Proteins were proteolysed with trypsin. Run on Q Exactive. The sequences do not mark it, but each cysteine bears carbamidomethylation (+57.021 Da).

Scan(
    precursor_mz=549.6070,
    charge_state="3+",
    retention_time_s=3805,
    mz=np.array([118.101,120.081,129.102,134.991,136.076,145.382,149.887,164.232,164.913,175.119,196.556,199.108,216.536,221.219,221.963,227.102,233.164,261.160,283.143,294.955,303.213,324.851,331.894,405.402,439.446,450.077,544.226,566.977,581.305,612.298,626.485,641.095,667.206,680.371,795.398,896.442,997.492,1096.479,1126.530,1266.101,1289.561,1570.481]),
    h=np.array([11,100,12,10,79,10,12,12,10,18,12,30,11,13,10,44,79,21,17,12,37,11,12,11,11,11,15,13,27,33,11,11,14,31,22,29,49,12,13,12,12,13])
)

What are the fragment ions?
immonium F = 120.08; y1-H2O = 129.10; immonium Y = 136.08; int. PE-CO = 199.11; int. PE = 227.10; a2 = 233.16; b2 = 261.16; y2 = 303.21; int. PETTD = 544.23; y4 = 581.31; y10++ = 612.30; y5 = 680.37; y6 = 795.40; y7 = 896.44; y8 = 997.49; y9 = 1126.53

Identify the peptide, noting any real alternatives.
IFYPETTDVYDRK
Match confidence: near certain, 99%